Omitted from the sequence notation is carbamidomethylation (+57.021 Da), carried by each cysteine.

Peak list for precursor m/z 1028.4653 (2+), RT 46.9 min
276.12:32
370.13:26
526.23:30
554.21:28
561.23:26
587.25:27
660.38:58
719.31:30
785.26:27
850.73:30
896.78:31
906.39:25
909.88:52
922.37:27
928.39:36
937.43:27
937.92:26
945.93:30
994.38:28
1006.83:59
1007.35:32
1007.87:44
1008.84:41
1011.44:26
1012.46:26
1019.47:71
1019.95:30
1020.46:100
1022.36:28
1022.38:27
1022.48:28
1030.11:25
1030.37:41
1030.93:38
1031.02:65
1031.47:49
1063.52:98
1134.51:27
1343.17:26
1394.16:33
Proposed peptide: FTGAGILAM[Oxidation]ANAGPDTNGSQF (45%)
Precursor neutral mass: 2054.916 Da
Peak assignments: 660.38 -> b7, 1063.52 -> b11, 1019.47 -> p-H2O²⁺, 1019.95 -> p-NH3²⁺

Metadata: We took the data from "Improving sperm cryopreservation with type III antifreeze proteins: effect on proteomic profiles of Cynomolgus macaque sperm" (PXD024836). Experimental condition: organism: Macaca fascicularis; material: sperm. Proteins were subjected to digestion with trypsin. Instrument: timsTOF Pro.